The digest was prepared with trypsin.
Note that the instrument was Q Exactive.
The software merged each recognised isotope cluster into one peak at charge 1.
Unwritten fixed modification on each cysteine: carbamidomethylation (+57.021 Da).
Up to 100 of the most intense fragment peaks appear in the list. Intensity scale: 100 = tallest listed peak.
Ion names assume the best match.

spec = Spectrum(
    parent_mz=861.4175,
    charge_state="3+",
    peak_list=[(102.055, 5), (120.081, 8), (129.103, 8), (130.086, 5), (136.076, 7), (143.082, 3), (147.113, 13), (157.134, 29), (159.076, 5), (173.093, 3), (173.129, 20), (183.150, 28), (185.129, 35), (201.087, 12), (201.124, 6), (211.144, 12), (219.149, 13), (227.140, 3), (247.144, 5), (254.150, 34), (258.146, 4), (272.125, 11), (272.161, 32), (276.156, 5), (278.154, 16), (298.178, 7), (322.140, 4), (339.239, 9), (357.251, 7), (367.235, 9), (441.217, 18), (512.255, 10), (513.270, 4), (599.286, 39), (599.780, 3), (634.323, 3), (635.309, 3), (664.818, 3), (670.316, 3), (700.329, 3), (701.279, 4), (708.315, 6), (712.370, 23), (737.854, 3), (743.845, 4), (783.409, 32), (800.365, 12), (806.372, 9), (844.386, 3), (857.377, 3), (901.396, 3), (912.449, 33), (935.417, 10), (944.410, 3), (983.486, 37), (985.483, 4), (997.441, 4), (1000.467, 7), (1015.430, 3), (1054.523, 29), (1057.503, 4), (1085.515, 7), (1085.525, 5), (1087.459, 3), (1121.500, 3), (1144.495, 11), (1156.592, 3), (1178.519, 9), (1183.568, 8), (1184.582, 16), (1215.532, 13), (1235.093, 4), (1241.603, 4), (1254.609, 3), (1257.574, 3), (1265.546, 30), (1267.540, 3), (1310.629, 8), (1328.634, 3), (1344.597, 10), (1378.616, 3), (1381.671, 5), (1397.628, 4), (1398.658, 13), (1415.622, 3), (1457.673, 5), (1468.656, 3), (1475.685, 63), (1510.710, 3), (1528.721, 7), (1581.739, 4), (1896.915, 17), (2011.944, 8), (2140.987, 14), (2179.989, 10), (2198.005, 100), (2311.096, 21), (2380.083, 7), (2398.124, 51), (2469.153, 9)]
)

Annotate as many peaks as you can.
y1+ +K at 147.113; y2+ +M at 278.154; y3+ +Y at 441.217; y4+ +A at 512.255; y5+ +S at 599.286; y6+ +L at 712.370; y7+ +A at 783.409; y8+ +E at 912.449; y9+ +A at 983.486; y10+ +A at 1054.523; y11+ +E at 1183.568; y12+ +A at 1254.609; y14+ +GS at 1398.658; y18+ at 1896.915; y19+ +D at 2011.944; y20+ +E at 2140.987; y21+ +G at 2198.005; y22+ +I at 2311.096; y23+ +S at 2398.124; y24+ +A at 2469.153; y24++ at 1235.093; b2+ +LA at 185.129; b3+ +S at 272.161; b10+ at 1085.525; b11+ +V at 1184.582; b12+ +G at 1241.603; b13+ +S at 1328.634; b15+ +AE at 1528.721; y1-H2O+ at 129.103; y1-NH3+ at 130.086; y21-H2O+ at 2179.989; b3-H2O+ at 254.150; b4-H2O+ at 367.235; b13-H2O+ at 1310.629; b14-H2O+ at 1381.671; b15-H2O+ at 1510.710; b16-H2O+ at 1581.739; a2+ at 157.134; a11+ at 1156.592; internal AA at 143.082; internal AS at 159.076; internal AE-CO at 173.093; internal SI-CO at 173.129; internal AE at 201.087; internal SI at 201.124; internal SIG at 258.146; internal AEA at 272.125; internal SAY at 322.140; imm E at 102.055; imm Y at 136.076

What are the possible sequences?
LASIGEDNREVGSAEAAEALSAYMK (0.99)

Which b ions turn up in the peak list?
b2, b3, b10, b11, b12, b13 and b15.